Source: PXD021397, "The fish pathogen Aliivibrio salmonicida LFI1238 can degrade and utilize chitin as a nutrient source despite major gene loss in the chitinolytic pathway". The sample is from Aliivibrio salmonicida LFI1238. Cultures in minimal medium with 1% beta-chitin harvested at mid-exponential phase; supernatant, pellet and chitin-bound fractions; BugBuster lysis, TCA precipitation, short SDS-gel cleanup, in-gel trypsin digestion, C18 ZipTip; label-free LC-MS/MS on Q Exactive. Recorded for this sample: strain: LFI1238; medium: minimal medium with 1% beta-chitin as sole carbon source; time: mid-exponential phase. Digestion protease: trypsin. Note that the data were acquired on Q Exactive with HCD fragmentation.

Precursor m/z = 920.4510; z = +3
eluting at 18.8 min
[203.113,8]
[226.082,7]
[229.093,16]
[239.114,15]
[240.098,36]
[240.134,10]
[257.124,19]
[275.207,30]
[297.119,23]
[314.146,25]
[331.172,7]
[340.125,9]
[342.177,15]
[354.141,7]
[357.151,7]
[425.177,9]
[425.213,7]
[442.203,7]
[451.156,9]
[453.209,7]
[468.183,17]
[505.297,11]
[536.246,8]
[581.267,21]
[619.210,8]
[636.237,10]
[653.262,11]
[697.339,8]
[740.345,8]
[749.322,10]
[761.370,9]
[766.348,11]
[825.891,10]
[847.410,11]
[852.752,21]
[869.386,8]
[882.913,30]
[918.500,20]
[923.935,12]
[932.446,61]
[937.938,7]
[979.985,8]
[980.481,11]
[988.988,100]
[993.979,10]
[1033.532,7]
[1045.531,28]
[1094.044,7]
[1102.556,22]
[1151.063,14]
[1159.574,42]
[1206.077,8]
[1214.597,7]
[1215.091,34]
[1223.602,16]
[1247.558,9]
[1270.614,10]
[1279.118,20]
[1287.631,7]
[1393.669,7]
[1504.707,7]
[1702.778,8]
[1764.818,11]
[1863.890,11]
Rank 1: GQQQNNIIVNEQSC[Carbamidomethyl]LDREQTEKK - 99%
Formula: C111H187N37O43S | Calculated monoisotopic mass: 2758.3304 Da | Mass error: +0.3 ppm | Explained intensity: 70% | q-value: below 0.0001 | Taxon: Aliivibrio salmonicida | Observed mass: 2758.331 Da | Stretches of unproven order: G1-Q2, S13-L15, R17-Q19, T20-E21
Fragment matches: 229.093 internal-NN, 257.124 internal-QQ, 275.207 y2, 297.119 b3-17, 314.146 b3, 342.177 internal-NNI, 357.151 internal-QNN, 425.177 b4-17, 442.203 b4, 505.297 y4, 653.262 b6-17, 697.339 y11^2, 761.370 y12^2, 766.348 b7-17, 825.891 y13^2, 882.913 y14^2, 918.500 y7, 923.935 y15-17^2, 932.446 y15^2, 979.985 y16-18^2, 980.481 y16-17^2, 988.988 y16^2, 1033.532 y8, 1045.531 y17^2, 1094.044 y18-17^2, 1102.556 y18^2, 1151.063 y19-17^2, 1159.574 y19^2, 1214.597 y20-18^2, 1215.091 y20-17^2, 1223.602 y20^2, 1279.118 y21-17^2, 1287.631 y21^2, 1393.669 y11, 1504.707 y12-17, 1764.818 y14, 1863.890 y15